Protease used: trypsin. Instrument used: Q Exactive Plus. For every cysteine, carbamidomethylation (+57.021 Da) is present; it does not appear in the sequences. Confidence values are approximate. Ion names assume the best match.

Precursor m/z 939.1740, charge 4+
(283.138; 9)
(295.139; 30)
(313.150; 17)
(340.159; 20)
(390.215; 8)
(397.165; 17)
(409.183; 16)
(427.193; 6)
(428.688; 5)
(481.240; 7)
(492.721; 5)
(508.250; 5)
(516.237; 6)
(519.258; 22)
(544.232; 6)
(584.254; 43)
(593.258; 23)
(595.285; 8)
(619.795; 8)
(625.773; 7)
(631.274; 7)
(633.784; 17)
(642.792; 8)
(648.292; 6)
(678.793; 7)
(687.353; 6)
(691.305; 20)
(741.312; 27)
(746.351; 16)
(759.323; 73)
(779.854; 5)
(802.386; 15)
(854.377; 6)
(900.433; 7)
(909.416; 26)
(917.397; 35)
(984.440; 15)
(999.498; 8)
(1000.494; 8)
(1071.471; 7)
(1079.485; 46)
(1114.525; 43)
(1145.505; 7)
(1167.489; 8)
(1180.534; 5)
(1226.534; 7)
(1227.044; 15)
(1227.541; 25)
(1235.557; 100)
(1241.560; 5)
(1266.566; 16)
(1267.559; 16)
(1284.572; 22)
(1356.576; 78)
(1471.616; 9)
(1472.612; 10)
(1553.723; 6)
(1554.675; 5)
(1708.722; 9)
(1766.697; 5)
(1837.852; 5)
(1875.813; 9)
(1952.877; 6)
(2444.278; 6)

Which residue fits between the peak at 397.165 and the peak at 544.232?
A residue mass of 147.068, that of phenylalanine (F), matches the observed gap of 147.067.

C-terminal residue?
K (lysine).

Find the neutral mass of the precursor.
With 1.00728 as the proton mass, (m/z − 1.00728) × 4 = 3752.667 Da.

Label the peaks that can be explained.
mz,ion
390.215,y3
519.258,y4
691.305,y6
917.397,y8
1145.505,y10
1356.576,y12
678.793,y12++
1471.616,y13
854.377,y15++
1875.813,y17
1079.485,y20++
1235.557,y23++
397.165,b3
544.232,b4
631.274,b5
759.323,b6
428.688,b7++
984.440,b8
492.721,b8++
593.258,b10++
1284.572,b11
642.792,b11++
1226.534,y23-H2O++
1227.044,y23-NH3++
1553.723,y29-NH3++
741.312,b6-H2O
1167.489,b10-H2O
584.254,b10-H2O++
1266.566,b11-H2O
1267.559,b11-NH3
633.784,b11-H2O++
516.237,a4
283.138,int(PAN)
295.139,int(SQP-H2O)
313.150,int(SQP)
340.159,int(PQN)
427.193,int(PQNS)
481.240,int(PSQPA)
595.285,int(PSQPAN)
1227.541,y23-NH3++ M+1
1472.612,y13 M+1

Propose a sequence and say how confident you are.
MQHFSQPQNSVPSQPANPAHVDPNNNPEGDEGWK
How sure: 99%
Other contenders: nothing close

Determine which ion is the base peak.
That peak, m/z 1235.557, is y23++: the last 23 residues (PSQPANPAHVDPNNNPEGDEGWK), charge 2+.

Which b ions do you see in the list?
b3, b4, b5, b6, b7, b8, b10 and b11.